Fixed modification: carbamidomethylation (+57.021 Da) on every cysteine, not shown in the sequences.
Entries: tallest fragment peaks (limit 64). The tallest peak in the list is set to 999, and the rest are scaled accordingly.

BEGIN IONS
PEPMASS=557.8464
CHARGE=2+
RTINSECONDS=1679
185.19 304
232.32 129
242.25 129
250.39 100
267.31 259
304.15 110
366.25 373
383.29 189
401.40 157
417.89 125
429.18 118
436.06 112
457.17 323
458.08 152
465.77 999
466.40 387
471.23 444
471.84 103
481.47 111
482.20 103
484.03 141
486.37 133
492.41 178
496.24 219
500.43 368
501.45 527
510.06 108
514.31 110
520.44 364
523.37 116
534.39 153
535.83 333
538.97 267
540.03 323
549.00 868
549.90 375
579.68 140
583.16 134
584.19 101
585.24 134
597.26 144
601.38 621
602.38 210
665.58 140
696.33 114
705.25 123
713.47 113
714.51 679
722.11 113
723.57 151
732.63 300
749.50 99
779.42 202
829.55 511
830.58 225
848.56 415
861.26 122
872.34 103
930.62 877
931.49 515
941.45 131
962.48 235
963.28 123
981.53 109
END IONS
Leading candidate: LATDLTK(+6.02)VNK(+6.02)
Estimated confidence: 99%
Modified residues: a heavy SILAC label on K7 and a heavy SILAC label on K10; Calculated monoisotopic mass: 1113.6796 Da; Error: -1.2 ppm; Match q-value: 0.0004; Protein match: Albumin (Alb, P07724); Position in protein: 258-267; Species: Mus musculus
Matched peaks: 185.19 -> b2, 267.31 -> y2, 366.25 -> y3, 383.29 -> b4-H2O, 465.77 -> y8^2+, 486.37 -> a5, 496.24 -> b5-H2O, 500.43 -> y4, 501.45 -> y9^2+, 514.31 -> b5, 549.00 -> parent-H2O^2+, 597.26 -> b6-H2O, 601.38 -> y5, 602.38 -> y5 13C, 714.51 -> y6, 749.50 -> b7, 829.55 -> y7, 848.56 -> b8, 930.62 -> y8, 931.49 -> y8 13C, 962.48 -> b9, 963.28 -> b9 13C

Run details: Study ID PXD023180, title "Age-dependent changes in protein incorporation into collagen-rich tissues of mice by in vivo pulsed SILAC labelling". Source organism: Mus musculus. Sample conditions: treatment: pulsed SILAC heavy lysine diet. Proteins were proteolysed with trypsin. MS2 fragmentation method: CID. Low-resolution MS/MS; allow 0.5 m/z on fragment masses.